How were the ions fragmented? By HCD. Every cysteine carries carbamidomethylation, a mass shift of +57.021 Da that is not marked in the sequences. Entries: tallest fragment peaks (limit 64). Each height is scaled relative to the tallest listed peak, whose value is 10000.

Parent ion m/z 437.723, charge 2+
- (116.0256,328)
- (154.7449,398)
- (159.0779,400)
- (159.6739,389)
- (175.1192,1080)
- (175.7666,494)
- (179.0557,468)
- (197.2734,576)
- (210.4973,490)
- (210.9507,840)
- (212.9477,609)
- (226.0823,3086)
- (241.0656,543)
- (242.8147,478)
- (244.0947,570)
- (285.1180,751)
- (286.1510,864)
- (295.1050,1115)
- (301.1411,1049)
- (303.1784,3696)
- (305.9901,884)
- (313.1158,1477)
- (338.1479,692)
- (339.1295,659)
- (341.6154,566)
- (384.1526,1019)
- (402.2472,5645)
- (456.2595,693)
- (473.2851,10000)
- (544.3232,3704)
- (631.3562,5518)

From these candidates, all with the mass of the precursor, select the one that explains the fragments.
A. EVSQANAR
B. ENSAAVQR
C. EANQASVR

The answer is ENSAAVQR, option B. Ion matches (b and y): 1 for A, 7 for B and 1 for C.

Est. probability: 99%
Matched peaks: [(159.0779, "internal SA"), (175.1192, "y1"), (226.0823, "b2-H2O"), (244.0947, "b2"), (286.1510, "y2-NH3"), (303.1784, "y2"), (313.1158, "b3-H2O"), (384.1526, "b4-H2O"), (402.2472, "y3"), (456.2595, "y4-NH3"), (473.2851, "y4"), (544.3232, "y5"), (631.3562, "y6")]